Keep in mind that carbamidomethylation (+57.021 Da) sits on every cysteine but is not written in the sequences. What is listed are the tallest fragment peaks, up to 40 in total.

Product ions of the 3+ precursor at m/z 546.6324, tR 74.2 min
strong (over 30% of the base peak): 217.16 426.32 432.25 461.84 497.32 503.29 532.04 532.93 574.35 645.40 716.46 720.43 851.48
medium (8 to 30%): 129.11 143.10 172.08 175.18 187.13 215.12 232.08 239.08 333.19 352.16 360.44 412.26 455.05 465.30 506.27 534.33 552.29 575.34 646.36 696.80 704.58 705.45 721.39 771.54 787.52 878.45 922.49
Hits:
* THLLSPAMAAAAAVTGR, probability 99%
Mods: none
Elemental formula: C70H120N22O21S
Precursor error: +2.1 ppm
Matched intensity: 70%
Bonds covered: 14 of 16
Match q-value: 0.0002
Source protein: 3-isopropylmalate dehydratase large subunit (leuC, A0A7Y7QTC1)
Order taken from the database: T1-H2, P6-A7
Matched peaks:
y1 175.18
y2-NH3 215.12
y2 232.08
b2 239.08
y3 333.19
b3 352.16
b8 2+ 426.32
y4 432.25
b9 2+ 461.84
b4 465.30
b10 2+ 497.32
y5 503.29
b5-H2O 534.33
b5 552.29
y6 574.35
y6 13C 575.34
y7 645.40
y7 13C 646.36
y8 716.46
b7 720.43
b7 13C 721.39
y9 787.52
b8 851.48
b9 922.49

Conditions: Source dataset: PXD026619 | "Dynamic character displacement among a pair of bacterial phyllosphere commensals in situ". The study covers Rhizobium sp. Leaf68 and Sphingomonas sp. Leaf257. Digestion was done with trypsin. Setup: Orbitrap Fusion, HCD. MS2 resolution: low (0.5 m/z tolerance).